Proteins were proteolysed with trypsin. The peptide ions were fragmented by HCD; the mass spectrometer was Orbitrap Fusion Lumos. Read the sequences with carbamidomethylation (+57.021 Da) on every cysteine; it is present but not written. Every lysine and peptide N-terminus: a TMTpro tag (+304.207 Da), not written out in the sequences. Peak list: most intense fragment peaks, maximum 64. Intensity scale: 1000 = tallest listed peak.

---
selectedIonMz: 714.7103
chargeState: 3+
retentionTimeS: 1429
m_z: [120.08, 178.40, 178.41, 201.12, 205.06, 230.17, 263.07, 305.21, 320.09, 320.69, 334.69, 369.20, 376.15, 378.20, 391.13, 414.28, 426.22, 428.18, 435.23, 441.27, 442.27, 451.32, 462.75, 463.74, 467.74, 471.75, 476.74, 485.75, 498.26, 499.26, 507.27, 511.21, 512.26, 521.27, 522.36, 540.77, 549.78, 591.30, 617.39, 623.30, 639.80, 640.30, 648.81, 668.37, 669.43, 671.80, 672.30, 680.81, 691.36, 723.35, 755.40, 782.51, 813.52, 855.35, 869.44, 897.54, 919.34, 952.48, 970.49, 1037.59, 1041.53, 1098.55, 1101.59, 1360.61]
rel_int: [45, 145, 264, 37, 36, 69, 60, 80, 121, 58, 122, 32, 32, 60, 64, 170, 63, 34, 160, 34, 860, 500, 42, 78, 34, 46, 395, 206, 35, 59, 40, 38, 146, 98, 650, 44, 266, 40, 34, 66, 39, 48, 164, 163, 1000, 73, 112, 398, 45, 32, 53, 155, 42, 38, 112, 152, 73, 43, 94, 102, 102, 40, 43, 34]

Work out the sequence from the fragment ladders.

Since the precursor at m/z 714.7103 has charge 3+, its neutral mass is 2141.109 Da.

y series, C-terminal residue first, counted from water plus a proton (19.018):
y1 451.32: +432.30 = K(+304.21)
y2 522.36: +71.04 = A
y3 669.43: +147.07 = F
y4 782.51: +113.08 = L/I
y5 897.54: +115.03 = D
y7 1101.59: +204.05 = a gap that fits G + M(+15.99) (order open)
Remainder from the last y ion to MH+: 1040.53 = a gap (residues unknown)

The b series is read from the N-terminus and starts from a proton (1.007):
b1 442.27: +441.26 = H with the terminal +304.21
b3 668.37: +226.10 = a gap that fits E + P (order open)
b4 755.40: +87.03 = S
b5 869.44: +114.04 = N
b6 970.49: +101.05 = T
b7 1041.53: +71.04 = A
b8 1098.55: +57.02 = G
b10 1360.61: +262.06 = a gap that fits D + M(+15.99) (order open)

Between the cleavages of b 1098.55 and y 897.54, by the precursor mass: 147.03 = M(+15.99)

These steps get as far as H[226.10 Da]SNTAGM[Oxidation]DLFAK, leaving the gaps open. Leu and Ile weigh the same, so both are written L.

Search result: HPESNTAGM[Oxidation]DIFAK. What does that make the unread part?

226.10 Da is PE, whose residues add up to 226.095.
The peptide's calculated mass is 2141.107 Da.

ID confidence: 0.99
Peak identities:
451.32 y1
522.36 y2
669.43 y3
782.51 y4
897.54 y5
1101.59 y7
442.27 b1
668.37 b3
334.69 b3^2
755.40 b4
378.20 b4^2
869.44 b5
435.23 b5^2
970.49 b6
485.75 b6^2
1041.53 b7
521.27 b7^2
1098.55 b8
549.78 b8^2
623.30 b9^2
1360.61 b10
680.81 b10^2
1037.59 y7-CH4SO
369.20 b4-H2O^2
426.22 b5-H2O^2
952.48 b6-H2O
476.74 b6-H2O^2
512.26 b7-H2O^2
540.77 b8-H2O^2
671.80 b10-H2O^2
672.30 b10-NH3^2
414.28 a1
205.06 int GM[Oxidation]
263.07 int M[Oxidation]D
320.09 int GM[Oxidation]D
376.15 int M[Oxidation]DI
391.13 int AGM[Oxidation]D
428.18 int PESN
120.08 imm(F)
305.21 cleaved tag